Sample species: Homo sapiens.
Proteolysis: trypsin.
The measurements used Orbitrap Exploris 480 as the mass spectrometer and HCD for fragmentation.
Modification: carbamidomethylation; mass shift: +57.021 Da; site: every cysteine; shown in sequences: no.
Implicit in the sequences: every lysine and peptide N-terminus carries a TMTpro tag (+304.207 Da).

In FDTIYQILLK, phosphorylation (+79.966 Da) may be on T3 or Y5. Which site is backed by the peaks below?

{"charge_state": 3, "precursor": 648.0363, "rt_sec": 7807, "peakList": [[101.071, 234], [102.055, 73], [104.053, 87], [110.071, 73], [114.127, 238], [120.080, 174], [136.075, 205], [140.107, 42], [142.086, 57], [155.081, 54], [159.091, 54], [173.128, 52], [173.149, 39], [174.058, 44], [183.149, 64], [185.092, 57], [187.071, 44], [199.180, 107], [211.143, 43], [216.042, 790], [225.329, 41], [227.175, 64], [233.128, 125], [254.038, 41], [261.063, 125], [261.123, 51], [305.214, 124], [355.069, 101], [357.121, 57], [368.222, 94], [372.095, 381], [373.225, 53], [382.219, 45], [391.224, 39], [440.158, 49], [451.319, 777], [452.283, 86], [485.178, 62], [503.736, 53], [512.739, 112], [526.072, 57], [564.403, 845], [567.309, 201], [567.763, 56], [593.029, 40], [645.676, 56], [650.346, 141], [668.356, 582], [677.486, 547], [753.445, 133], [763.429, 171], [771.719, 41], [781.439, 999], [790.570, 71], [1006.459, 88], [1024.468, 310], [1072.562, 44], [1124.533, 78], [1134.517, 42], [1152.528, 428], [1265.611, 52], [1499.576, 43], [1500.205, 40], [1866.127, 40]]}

Answer: Y5 (FDTIY[Phospho]QILLK). On the basis of b3 at 668.356 and b4 at 781.439, the site that fits is Y5, not T3.

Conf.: almost certain
Explained peaks: y1 at 451.319, y2 at 564.403, y3 at 677.486, y4 at 790.570, b1 at 452.283, b2 at 567.309, b3 at 668.356, b4 at 781.439, b5 at 1024.468, b6 at 1152.528, b7 at 1265.611, b3-18 at 650.346, b4-18 at 763.429, b5-18 at 1006.459, b6-18 at 1134.517, a4 at 753.445, a6 at 1124.533, internal IL-28 at 199.180, internal IL at 227.175, internal IY[Phospho] at 357.121, internal Y[Phospho]Q at 372.095, internal IY[Phospho]Q at 485.178, immonium Q at 101.071, immonium F at 120.080, immonium Y at 136.075, immonium Y(ph) at 216.042, whole tag at 305.214